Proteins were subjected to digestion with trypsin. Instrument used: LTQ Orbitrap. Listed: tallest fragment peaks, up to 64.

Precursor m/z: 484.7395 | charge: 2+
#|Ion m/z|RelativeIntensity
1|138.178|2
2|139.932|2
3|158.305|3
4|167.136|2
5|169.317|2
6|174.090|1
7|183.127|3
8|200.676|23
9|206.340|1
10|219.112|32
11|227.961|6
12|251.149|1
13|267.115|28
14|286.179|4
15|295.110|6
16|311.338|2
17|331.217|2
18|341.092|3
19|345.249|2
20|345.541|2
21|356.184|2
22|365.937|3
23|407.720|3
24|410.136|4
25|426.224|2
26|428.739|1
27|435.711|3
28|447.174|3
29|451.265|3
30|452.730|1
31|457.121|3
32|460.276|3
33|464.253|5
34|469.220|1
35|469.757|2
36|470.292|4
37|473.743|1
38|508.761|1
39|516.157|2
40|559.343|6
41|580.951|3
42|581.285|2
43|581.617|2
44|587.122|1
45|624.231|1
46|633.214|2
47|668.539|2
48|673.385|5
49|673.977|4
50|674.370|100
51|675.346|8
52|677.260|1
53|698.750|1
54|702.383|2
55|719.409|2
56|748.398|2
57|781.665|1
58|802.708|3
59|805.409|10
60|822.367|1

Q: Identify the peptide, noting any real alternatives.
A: YMN[Deamidated]VDVVK, probability 0.99

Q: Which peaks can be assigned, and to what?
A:
m/z 267.115: a2
m/z 295.110: b2
m/z 345.249: y3
m/z 410.136: b3
m/z 460.276: y4
m/z 559.343: y5
m/z 624.231: b5
m/z 674.370: y6
m/z 805.409: y7
m/z 822.367: b7